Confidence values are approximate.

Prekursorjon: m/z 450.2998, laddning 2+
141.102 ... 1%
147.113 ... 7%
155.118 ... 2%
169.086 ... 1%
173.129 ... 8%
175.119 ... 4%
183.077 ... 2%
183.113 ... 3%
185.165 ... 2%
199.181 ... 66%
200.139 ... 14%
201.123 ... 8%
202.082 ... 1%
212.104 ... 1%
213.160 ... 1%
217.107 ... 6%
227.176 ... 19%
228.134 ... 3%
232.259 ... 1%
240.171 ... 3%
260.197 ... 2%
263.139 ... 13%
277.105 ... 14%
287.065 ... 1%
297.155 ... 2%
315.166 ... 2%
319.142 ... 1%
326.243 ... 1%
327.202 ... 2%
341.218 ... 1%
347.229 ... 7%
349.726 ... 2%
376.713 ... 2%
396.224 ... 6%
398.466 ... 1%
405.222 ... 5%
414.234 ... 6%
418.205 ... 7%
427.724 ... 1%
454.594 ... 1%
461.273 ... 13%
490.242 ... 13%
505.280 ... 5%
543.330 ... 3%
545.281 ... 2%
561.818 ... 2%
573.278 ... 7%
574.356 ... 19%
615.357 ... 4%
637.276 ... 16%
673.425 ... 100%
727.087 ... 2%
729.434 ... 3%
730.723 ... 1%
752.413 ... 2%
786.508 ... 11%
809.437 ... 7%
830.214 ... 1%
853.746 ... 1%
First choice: LIVLNSLK [0.50]; else LLVLNSLK [0.50]
Neutral mass: 898.585 Da
Fragment matches under the best match:
- 673.425: y6
- 199.181: a2
- 574.356: y5
- 227.176: b2
- 200.139: internal LN-CO
- 461.273: y4
- 786.508: y7
- 173.129: internal SL-CO
- 201.123: internal SL
- 347.229: y3
- 147.113: y1
- 414.234: internal VLNS
- 183.113: internal SL-H2O
- 228.134: internal LN
- 260.197: y2
- 315.166: internal LNS
- 297.155: internal LNS-H2O
- 185.165: internal IV-CO
- 327.202: internal VLN
- 213.160: internal IV
- 202.082: internal NS
- 326.243: b3

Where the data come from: The sample analysed here came from Mus musculus. Sample conditions: material: RNA pull-down eluate from differentiated neuronal cell lysate; extract: desthiobiotinylated RNA affinity purification. enzyme=trypsin. The experiment used Q Exactive HF as its mass spectrometer. Charge deconvolution was applied to those fragments whose charge was readable.